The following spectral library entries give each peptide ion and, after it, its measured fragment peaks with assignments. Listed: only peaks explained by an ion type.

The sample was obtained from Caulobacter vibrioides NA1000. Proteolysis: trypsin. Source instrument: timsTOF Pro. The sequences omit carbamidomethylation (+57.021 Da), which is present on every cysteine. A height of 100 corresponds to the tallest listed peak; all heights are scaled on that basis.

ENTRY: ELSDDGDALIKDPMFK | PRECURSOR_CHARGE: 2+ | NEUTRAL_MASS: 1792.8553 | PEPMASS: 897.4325
Ion m/z | INTENSITY | assignment
:--- | :--- | :---
276.171 | 2 | y2-18
522.274 | 14 | y4
589.321 | 1 | y10^2
617.822 | 3 | y11^2
637.301 | 8 | y5
675.347 | 3 | y12^2
765.403 | 5 | y6
878.482 | 3 | y7
888.430 | 8 | parent-18^2
1062.608 | 3 | y9
1272.598 | 2 | b12
1793.865 | 100 | parent
$$$$
Assignment confidence: firm

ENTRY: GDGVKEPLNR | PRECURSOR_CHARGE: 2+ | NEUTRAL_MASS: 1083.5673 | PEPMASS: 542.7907
Ion m/z | INTENSITY | assignment
:--- | :--- | :---
230.075 | 2 | b3
301.149 | 3 | a4
311.136 | 3 | b4-18
329.143 | 2 | b4
414.231 | 1 | int(GVKE)
482.273 | 2 | y4-17
499.299 | 36 | y4
558.289 | 2 | a6
568.269 | 3 | b6-18
586.282 | 6 | b6
610.326 | 3 | y5-18
628.339 | 26 | y5
739.413 | 4 | y6-17
756.435 | 33 | y6
912.525 | 2 | y8
1027.551 | 5 | y9
1084.576 | 100 | parent
$$$$
Assignment confidence: firm

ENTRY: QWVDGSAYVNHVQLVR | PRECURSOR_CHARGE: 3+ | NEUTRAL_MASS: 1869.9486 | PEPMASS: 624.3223
Ion m/z | INTENSITY | assignment
:--- | :--- | :---
287.149 | 25 | a2
297.133 | 12 | b2-18
298.118 | 23 | b2-17
315.144 | 6 | b2
331.126 | 7 | int(DGSA)
351.176 | 7 | int(VNH)
387.272 | 8 | y3
396.202 | 9 | b3-18
397.188 | 7 | b3-17
497.316 | 5 | y4-18
511.232 | 8 | b4-18
512.216 | 7 | b4-17
515.328 | 57 | y4
568.247 | 9 | b5-18
614.399 | 51 | y5
620.278 | 7 | b11-18^2
655.279 | 10 | b6-18
729.376 | 67 | y13^2
751.457 | 54 | y6
848.472 | 11 | y7-17
865.498 | 100 | y7
889.380 | 17 | b8-18
947.542 | 5 | y8-17
964.566 | 53 | y8
988.448 | 5 | b9-18
1102.492 | 14 | b10-18
1127.629 | 58 | y9
1181.647 | 6 | y10-17
1198.671 | 28 | y10
1267.685 | 6 | y11-18
1285.696 | 21 | y11
1342.722 | 67 | y12
1439.737 | 19 | y13-18
1457.745 | 100 | y13
1538.803 | 14 | y14-18
1556.814 | 61 | y14
1724.881 | 9 | y15-18
1742.893 | 6 | y15
$$$$
Assignment confidence: firm

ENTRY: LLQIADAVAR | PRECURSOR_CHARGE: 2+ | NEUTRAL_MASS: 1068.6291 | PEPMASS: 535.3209
Ion m/z | INTENSITY | assignment
:--- | :--- | :---
227.175 | 3 | b2
242.148 | 4 | int(LQ)
246.156 | 8 | y2
300.155 | 4 | int(IAD)
327.233 | 4 | a3
345.223 | 16 | y3
355.233 | 42 | b3
357.178 | 3 | int(ADAV)
399.237 | 2 | y4-17
413.232 | 37 | y8-18^2
416.259 | 34 | y4
531.288 | 34 | y5
602.323 | 100 | y6
698.380 | 3 | y7-17
715.411 | 96 | y7
725.427 | 3 | b7
825.455 | 3 | y8-18
826.443 | 20 | y8-17
843.469 | 41 | y8
956.541 | 7 | y9
$$$$
Assignment confidence: firm

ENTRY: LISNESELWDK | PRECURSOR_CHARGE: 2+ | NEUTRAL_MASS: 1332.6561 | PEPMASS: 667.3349
Ion m/z | INTENSITY | assignment
:--- | :--- | :---
199.179 | 3 | a2
227.175 | 7 | b2
244.092 | 2 | int(NE)
262.140 | 6 | y2
314.210 | 2 | b3
330.166 | 2 | int(SEL)
331.123 | 3 | int(SNE)
430.208 | 2 | y3-18
448.218 | 26 | y3
516.243 | 2 | int(SELW)
554.253 | 2 | y9^2
557.292 | 6 | b5
561.303 | 14 | y4
658.325 | 9 | parent-18^2
690.341 | 10 | y5
759.364 | 2 | y6-18
773.366 | 2 | b7
777.378 | 26 | y6
888.408 | 4 | y7-18
906.420 | 14 | y7
1020.464 | 15 | y8
1089.481 | 5 | y9-18
1090.464 | 5 | y9-17
1107.493 | 100 | y9
1202.574 | 4 | y10-18
1203.562 | 2 | y10-17
1220.581 | 6 | y10
$$$$
Assignment confidence: firm